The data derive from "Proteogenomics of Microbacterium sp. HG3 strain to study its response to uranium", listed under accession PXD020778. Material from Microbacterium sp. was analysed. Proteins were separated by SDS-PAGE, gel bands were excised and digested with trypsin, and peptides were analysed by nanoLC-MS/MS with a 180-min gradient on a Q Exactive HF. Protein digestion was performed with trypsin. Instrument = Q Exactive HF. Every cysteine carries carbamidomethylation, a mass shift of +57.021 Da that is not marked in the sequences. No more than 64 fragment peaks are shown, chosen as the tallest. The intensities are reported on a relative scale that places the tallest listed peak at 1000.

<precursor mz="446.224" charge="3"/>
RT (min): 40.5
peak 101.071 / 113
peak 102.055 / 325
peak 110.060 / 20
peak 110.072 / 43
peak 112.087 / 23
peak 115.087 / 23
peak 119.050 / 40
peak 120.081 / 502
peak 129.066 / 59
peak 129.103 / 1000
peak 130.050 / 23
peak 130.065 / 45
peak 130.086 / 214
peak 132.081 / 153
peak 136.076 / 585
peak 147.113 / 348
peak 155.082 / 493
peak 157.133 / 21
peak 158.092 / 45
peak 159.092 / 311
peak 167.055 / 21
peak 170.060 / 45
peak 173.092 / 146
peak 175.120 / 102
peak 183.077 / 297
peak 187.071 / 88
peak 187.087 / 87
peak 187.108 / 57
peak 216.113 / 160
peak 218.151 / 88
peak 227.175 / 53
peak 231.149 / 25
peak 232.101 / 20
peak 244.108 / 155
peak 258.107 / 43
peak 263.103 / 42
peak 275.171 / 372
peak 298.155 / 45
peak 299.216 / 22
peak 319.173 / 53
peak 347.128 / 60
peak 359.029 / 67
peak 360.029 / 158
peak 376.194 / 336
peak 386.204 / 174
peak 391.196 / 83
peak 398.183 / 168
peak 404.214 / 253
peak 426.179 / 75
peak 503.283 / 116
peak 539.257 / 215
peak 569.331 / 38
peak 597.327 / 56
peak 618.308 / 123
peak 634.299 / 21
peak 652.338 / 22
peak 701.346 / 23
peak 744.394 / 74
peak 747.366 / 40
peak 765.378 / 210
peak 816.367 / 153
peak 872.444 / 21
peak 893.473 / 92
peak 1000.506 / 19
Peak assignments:
147.113: y1+
218.151: y2+
275.171: y3+
404.214: y4+
503.283: y5+
618.308: y6+
765.378: y7+
893.473: y8+
258.107: b3+
129.103: y1-H2O+
130.086: y1-NH3+
386.204: y4-H2O+
747.366: y7-H2O+
183.077: b2-H2O+
426.179: b4-H2O+
701.346: b6-H2O+
816.367: b7-H2O+
102.055: a1+
173.092: a2+
101.071: int. AG-CO
129.066: int. AG
187.071: int. EG
216.113: int. GW-CO
244.108: int. GW
263.103: int. FD
391.196: int. KFD
120.081: Imm-F
159.092: Imm-W
Peptide matches:
1. EAGWKFDVEGAK (prob. 0.99)
Mods: none | Formula: C61H89N15O19 | Calculated mass: 1335.6459 Da | Matched intensity: 63% | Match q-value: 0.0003 | Residues the ladder does not order: E1-G3